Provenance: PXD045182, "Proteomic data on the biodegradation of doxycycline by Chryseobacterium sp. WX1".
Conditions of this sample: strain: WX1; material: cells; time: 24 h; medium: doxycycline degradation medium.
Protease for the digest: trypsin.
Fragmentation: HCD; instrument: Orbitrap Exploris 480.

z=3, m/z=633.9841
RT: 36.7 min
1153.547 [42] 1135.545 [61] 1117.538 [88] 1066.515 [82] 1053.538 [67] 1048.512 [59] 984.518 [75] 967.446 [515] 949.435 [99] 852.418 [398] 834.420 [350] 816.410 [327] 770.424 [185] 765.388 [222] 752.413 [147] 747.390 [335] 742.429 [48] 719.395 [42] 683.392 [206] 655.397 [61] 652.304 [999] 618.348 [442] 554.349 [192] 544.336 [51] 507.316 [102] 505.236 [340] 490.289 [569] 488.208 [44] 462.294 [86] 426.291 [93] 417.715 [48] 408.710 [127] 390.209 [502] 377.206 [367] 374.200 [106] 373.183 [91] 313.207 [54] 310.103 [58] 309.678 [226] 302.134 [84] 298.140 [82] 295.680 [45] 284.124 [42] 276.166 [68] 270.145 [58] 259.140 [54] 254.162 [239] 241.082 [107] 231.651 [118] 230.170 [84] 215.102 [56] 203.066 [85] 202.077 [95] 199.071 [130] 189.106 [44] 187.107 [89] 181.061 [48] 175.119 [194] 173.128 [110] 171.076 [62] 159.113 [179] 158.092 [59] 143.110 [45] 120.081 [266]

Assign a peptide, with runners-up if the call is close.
{"[+229.1629]-M[+15.9949]LQESVDSLFDNTR": "firm, 99%"}

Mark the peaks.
{"y1": 175.119, "y2": 276.166, "y3": 390.209, "y4": 505.236, "y5": 652.304, "y6": 765.388, "y7": 852.418, "y8": 967.446, "y9": 1066.515, "y10": 1153.547, "b1": 377.206, "b2": 490.289, "b3": 618.348, "b4": 747.390, "b5": 834.420, "b7": 1048.512, "b8": 1135.545, "y1-NH3": 158.092, "y2-NH3": 259.140, "y3-NH3": 373.183, "y4-NH3": 488.208, "y8-H2O": 949.435, "b2-CH4SO": 426.291, "b3-CH4SO": 554.349, "b4-CH4SO": 683.392, "b5-CH4SO": 770.424, "b5-H2O": 816.410, "b7-CH4SO": 984.518, "b8-H2O": 1117.538, "a2": 462.294, "a4": 719.395, "internal-SV-CO": 159.113, "internal-SV": 187.107, "internal-DS": 203.066, "internal-VD": 215.102, "internal-SVD-H2O": 284.124, "internal-SVD": 302.134, "imm F": 120.081, "tag ion": 230.170}

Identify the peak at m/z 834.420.
m/z 834.420 is identified as b5, representing the first 5 residues (MLQES), charge 1+.

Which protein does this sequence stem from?
DNA-directed RNA polymerase subunit beta' (rpoC, A0A1Z3W9B4, Chryseobacterium indologenes), residues 312 to 325; the same sequence is also encoded elsewhere (other genes: 1).